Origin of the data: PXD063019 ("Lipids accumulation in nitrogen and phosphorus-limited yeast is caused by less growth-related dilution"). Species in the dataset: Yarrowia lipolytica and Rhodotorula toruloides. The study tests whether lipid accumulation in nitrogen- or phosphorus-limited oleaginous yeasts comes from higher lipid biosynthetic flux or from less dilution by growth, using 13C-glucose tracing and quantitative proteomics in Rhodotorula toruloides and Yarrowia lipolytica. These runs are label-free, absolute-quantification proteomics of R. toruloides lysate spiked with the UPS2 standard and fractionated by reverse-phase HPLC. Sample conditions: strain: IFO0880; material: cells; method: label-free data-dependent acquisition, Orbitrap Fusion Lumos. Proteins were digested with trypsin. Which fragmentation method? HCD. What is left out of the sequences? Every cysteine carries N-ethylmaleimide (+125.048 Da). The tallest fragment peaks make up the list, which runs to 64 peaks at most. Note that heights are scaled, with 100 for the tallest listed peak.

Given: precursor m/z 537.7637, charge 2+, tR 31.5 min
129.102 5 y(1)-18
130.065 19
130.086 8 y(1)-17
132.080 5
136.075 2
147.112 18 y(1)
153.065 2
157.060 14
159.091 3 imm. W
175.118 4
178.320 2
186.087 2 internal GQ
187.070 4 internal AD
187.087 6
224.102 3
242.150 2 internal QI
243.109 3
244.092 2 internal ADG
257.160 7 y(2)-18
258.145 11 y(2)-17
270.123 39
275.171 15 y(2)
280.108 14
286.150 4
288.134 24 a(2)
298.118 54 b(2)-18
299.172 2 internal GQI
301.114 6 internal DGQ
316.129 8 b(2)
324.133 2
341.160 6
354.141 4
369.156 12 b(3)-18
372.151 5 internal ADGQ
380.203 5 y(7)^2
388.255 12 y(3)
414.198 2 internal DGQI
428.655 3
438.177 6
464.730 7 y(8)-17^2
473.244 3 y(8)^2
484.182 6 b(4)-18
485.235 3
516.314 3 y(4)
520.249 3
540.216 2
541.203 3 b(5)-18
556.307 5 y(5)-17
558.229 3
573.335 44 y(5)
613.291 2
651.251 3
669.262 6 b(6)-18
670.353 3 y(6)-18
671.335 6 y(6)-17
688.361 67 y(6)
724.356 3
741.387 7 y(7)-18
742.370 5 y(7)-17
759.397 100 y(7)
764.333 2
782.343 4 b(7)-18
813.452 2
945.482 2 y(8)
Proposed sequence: EWADGQIQK
Estimated confidence: almost certain
Formula: C47H71N13O16
Calculated monoisotopic mass: 1073.5142 Da
Mass error: -1.2 ppm
Order taken from the database: none